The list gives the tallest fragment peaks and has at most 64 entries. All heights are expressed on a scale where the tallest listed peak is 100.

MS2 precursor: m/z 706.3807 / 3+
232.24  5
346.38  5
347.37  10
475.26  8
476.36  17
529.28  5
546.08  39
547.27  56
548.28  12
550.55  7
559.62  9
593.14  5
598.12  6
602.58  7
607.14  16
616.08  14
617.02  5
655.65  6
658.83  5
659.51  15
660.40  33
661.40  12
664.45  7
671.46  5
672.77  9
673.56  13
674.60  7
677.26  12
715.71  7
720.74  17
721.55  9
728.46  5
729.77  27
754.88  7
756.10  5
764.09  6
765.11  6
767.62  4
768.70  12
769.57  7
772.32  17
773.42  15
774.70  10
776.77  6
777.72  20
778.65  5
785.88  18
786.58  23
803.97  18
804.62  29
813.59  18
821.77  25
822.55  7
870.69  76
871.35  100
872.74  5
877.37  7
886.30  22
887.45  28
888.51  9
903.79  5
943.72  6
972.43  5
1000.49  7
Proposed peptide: EKFSPLTSNLINLLAEN(deam)GR [90%] or EKFSPLTSNLIN(deam)LLAENGR [5%]
PTMs: deamidation on N17
Explained intensity: 41%
Cleavages seen: 9 of 18
Order not fixed by the main ion series: E1-S4, P5-L10, G18-R19
Interpreted peaks for the first candidate: y2+ = 232.24; y4+ = 476.36; y5+ = 547.27; y6+ = 660.40; y7+ = 773.42; y8+ = 887.45; y9+ = 1000.49; y15++ = 813.59; b10++ = 559.62; b11++ = 616.08; b12++ = 672.77; b13++ = 729.77; b14++ = 785.88; b15++ = 821.77; b16++ = 886.30; b17++ = 943.72; y5-H2O+ = 529.28; y15-H2O++ = 804.62; b4-NH3+ = 475.26; y5+ isotope = 548.28; y6+ isotope = 661.40; y8+ isotope = 888.51

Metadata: The sample was taken from Bos taurus. Recorded for this sample: material: granulosa cells; setting: small antral follicles 3-6 mm; extract: SDS-PAGE 10 bands, in-gel trypsin digest. Cleavage enzyme: trypsin. Spectra from LTQ Orbitrap Velos. The fragment scans are low resolution (about ±0.5 m/z).